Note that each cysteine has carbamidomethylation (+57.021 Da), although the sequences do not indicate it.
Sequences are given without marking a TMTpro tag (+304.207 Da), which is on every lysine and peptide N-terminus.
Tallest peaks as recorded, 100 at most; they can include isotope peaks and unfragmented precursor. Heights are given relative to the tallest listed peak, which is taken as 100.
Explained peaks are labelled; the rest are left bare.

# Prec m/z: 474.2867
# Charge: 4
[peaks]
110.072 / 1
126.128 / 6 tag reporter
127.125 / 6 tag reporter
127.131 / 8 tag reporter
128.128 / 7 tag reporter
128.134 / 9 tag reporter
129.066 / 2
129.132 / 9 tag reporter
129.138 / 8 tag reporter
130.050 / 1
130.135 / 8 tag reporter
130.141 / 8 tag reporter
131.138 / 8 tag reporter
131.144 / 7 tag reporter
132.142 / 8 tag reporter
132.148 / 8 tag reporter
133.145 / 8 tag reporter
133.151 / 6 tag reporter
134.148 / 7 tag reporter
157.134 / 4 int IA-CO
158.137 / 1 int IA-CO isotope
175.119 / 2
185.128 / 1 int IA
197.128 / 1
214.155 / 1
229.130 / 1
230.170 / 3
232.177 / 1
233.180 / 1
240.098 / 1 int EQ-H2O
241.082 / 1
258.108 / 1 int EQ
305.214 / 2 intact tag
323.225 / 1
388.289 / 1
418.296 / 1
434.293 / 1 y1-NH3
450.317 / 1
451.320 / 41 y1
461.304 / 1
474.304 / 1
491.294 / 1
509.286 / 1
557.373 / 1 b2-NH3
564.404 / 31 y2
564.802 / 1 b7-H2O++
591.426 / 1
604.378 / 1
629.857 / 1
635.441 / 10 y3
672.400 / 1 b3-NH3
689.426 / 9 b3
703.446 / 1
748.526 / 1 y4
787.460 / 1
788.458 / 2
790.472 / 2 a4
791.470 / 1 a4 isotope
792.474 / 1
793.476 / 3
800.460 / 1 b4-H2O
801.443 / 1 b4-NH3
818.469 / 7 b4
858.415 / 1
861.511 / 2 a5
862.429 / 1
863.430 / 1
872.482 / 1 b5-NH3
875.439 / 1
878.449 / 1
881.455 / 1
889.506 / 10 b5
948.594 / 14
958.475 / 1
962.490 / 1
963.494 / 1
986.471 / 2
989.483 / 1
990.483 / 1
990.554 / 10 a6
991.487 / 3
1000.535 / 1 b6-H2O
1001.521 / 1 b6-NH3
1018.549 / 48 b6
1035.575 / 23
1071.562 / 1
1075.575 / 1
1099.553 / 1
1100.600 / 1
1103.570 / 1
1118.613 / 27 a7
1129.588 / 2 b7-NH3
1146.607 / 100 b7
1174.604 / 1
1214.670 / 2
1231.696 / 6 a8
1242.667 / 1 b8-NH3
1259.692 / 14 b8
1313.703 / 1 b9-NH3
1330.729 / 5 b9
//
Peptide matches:
- RLDEAEQIALK 0.50
- RLDEAEQLALK 0.50
The sequence fits with Ile and with Leu.
Observed mass: 1893.118 Da

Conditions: The sample analysed here came from Python bivittatus. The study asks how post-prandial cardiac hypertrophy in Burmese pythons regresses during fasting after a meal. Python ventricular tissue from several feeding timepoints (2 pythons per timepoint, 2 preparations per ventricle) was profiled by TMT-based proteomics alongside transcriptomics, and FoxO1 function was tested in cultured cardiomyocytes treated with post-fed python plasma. Sample details: material: heart ventricle tissue; mixed: pooled feeding timepoints (TMT multiplex). The protein sample was treated with trypsin for digestion. Instrument for these spectra: Q Exactive HF-X. These are deconvoluted peaks, so an ion of higher charge, the precursor included, can appear at its 1+ m/z.